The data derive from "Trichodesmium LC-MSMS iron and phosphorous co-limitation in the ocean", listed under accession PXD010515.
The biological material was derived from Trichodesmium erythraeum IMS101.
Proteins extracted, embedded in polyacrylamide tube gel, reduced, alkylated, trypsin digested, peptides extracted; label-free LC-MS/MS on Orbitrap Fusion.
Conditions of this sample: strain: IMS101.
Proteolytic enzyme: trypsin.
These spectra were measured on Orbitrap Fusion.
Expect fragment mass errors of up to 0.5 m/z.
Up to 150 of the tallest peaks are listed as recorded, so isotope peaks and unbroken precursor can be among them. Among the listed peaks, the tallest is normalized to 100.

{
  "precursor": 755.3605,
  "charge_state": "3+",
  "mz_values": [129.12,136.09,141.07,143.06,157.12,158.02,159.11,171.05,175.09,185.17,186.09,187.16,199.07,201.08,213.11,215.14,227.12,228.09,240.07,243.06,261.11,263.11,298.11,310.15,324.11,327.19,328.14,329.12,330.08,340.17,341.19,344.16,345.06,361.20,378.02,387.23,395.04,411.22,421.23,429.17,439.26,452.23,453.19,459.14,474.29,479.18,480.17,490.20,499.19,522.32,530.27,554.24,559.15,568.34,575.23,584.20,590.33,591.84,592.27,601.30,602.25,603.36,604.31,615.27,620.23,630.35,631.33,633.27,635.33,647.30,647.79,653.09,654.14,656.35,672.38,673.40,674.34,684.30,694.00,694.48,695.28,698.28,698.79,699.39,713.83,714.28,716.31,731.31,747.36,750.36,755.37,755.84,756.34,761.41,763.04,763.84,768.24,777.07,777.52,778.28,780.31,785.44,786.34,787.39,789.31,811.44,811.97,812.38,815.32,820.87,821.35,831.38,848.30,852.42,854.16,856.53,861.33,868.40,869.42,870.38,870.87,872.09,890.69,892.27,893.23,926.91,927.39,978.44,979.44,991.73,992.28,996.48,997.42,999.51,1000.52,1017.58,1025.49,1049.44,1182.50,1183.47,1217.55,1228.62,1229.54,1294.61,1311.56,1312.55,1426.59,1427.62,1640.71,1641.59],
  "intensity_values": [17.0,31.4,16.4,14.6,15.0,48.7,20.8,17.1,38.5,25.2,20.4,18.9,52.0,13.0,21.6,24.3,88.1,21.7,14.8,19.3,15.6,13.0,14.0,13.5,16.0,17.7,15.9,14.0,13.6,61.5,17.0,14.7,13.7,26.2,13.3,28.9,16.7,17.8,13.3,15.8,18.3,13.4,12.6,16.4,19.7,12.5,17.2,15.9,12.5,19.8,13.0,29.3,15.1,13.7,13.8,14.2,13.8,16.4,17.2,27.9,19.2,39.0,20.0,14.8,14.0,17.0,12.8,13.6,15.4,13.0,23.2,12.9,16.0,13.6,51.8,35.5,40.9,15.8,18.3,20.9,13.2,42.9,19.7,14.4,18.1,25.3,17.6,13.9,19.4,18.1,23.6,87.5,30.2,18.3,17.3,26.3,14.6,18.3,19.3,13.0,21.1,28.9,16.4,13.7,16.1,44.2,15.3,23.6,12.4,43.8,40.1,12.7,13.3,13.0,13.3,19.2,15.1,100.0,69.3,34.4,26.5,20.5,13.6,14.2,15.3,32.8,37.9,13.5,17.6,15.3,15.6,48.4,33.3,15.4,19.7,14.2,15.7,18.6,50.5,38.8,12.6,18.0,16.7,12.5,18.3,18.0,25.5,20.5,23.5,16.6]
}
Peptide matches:
1) NAPELVDVDEWQGHAELWR (very high)
Molecular formula: C101H146N28O32; Theoretical neutral mass: 2263.0658 Da; Precursor mass error: -2.7 ppm; Cleavages seen: 14 of 18; Species: Trichodesmium erythraeum
Annotated peaks:
157.12 y1-H2O
158.02 a2
159.11 imm W
175.09 y1
344.16 y2-NH3
361.20 y2
474.29 y3
591.84 y9++
603.36 y4
604.31 y4 isotope
656.35 y10++ or y5-H2O
674.34 y5
698.79 b12++
713.83 y11++
811.44 y6
820.87 y13++
831.38 b15++
868.40 y7
869.42 y7 isotope
927.39 y15++
978.44 y8-H2O
979.44 y8-NH3
991.73 y16++
996.48 y8
997.42 y8 isotope
1182.50 y9
1183.47 y9 isotope
1311.56 y10
1312.55 y10 isotope
1426.59 y11
1427.62 y11 isotope
1640.71 y13
1641.59 y13 isotope